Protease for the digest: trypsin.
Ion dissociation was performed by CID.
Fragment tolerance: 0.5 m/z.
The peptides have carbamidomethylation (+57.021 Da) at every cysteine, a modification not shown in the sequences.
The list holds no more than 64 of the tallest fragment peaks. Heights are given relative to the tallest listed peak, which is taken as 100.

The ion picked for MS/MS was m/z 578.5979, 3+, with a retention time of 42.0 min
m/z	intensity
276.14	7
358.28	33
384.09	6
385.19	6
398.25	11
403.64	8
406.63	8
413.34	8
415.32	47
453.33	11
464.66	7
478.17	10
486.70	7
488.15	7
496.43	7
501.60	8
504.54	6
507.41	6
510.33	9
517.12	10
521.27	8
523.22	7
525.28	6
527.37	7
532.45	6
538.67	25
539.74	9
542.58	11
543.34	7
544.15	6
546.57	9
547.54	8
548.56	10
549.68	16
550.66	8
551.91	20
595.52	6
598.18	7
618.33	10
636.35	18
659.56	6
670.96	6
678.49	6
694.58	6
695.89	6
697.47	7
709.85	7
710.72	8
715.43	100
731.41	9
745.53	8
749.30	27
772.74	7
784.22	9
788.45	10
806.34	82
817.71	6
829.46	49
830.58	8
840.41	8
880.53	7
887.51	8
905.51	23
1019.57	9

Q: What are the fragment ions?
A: 276.14 -> y2; 618.33 -> y5; 715.43 -> y6; 829.46 -> y7; 415.32 -> y7^2; 694.58 -> y12^2; 636.35 -> b5; 749.30 -> b6; 806.34 -> b7; 905.51 -> b8; 453.33 -> b8^2; 1019.57 -> b9; 510.33 -> b9^2; 697.47 -> y6-H2O; 731.41 -> b6-H2O; 358.28 -> y6^2 or y3-NH3; 549.68 -> y10^2 or b10-H2O^2; 830.58 -> y7 13C

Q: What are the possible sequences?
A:
1. VSCCELGVNPDQVEK: near certain

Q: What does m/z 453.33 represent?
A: The peak at m/z 453.33 is b8^2: the first 8 residues (VSCCELGV), charge 2+.

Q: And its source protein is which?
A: Ankyrin repeat domain-containing protein 40 (Ankrd40, Q5SUE8, Mus musculus), residues 290 to 304 (other genes whose proteins hold it: 2).

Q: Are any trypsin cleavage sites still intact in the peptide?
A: None.

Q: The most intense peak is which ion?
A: m/z 715.43 is y6: the last 6 residues (PDQVEK), charge 1+.